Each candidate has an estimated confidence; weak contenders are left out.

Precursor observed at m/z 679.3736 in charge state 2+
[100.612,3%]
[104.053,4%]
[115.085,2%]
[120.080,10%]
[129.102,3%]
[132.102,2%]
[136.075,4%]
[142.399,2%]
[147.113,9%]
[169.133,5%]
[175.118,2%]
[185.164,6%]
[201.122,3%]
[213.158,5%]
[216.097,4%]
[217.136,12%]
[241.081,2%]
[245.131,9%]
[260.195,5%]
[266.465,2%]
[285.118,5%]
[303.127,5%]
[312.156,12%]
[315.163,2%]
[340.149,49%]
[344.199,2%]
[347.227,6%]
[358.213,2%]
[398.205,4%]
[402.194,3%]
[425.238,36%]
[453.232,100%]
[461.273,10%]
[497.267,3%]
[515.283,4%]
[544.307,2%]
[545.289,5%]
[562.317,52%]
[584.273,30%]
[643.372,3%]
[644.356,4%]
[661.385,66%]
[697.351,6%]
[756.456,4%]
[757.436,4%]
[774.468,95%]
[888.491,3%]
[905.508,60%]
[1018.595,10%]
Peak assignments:
- y1, 147.11
- y2, 260.20
- y3, 347.23
- y4, 461.27
- y5, 562.32
- y6, 661.39
- y7, 774.47
- y8, 905.51
- y9, 1018.60
- b2, 241.08
- b3, 340.15
- b4, 453.23
- b5, 584.27
- b6, 697.35
- y1-H2O, 129.10
- y5-H2O, 544.31
- y5-NH3, 545.29
- y6-H2O, 643.37
- y6-NH3, 644.36
- y7-H2O, 756.46
- y7-NH3, 757.44
- a3, 312.16
- a4, 425.24
- internal VL-CO, 185.16
- internal VT, 201.12
- internal VL, 213.16
- internal TN, 216.10
- internal LM-CO, 217.14
- internal LM, 245.13
- internal TNS-H2O, 285.12
- internal TNS, 303.13
- internal VTN, 315.16
- internal VLM, 344.20
- internal LML, 358.21
- internal VTNS, 402.19
- Imm-M, 104.05
Candidates, best first:
- [Gln->pyro-Glu]-QEVLMLVTNSLK (0.99)
Theoretical neutral mass: 1356.7323 Da | Mass error: +0.3 ppm | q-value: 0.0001 | Residues the ladder does not order: Q1-E2

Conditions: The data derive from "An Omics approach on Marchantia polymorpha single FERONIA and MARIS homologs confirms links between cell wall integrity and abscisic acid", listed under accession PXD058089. Taxon: Marchantia polymorpha. Conditions of this sample: run type: fraction series; material: thallus with rhizoids; pooled conditions: Tak-1, Tak-2, Mpfer-1, Mpmri-1; extract: strong cation exchange fractionation; fraction: SCX fraction 5. Protein digestion was performed with trypsin. Which instrument and fragmentation? Q Exactive Plus and HCD.